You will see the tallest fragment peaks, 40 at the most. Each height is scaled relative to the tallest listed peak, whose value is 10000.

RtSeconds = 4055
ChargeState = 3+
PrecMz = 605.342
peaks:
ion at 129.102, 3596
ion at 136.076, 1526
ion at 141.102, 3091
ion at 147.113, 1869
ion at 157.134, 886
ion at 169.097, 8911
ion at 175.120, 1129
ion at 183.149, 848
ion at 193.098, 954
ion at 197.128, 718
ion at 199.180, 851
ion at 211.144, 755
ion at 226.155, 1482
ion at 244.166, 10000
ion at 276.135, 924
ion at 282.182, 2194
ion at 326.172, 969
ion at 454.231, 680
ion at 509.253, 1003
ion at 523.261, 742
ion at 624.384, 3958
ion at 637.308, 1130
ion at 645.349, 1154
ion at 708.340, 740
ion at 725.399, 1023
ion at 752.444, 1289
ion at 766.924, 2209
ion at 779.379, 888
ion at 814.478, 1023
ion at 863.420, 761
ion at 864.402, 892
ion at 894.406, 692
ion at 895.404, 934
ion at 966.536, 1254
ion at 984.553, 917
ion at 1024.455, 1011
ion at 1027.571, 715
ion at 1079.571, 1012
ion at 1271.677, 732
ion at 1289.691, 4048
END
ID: PALPLDQLQITHKDPK (prob. 90%)
Elemental formula: C82H136N22O24
Matched intensity: 56%
Cleavages seen: 6 of 15
Source protein: Activating signal cointegrator 1 complex subunit 2 (ASCC2, Q9H1I8)
Position in protein: 2-17
Neutral mass: 1813.004 Da
Order not shown by the fragments: P1-A2, P4-L8, Q9-I10, T11-D14
Peak labels: [(244.166, "y2"), (169.097, "b2"), (129.102, "y1-H2O"), (141.102, "a2"), (766.924, "y13²⁺"), (282.182, "b3"), (147.113, "y1"), (226.155, "y2-H2O"), (966.536, "y8"), (725.399, "y6"), (326.172, "internal PLD"), (183.149, "internal LP-CO"), (211.144, "internal LP"), (454.231, "internal PLDQ")]

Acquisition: The sample was obtained from Homo sapiens. Sample details: material: anti-Flag immunoprecipitate from whole-cell lysate; extract: Flag affinity pull-down, SDS-PAGE gel bands. Protease used: trypsin. Acquired on Q Exactive HF with HCD.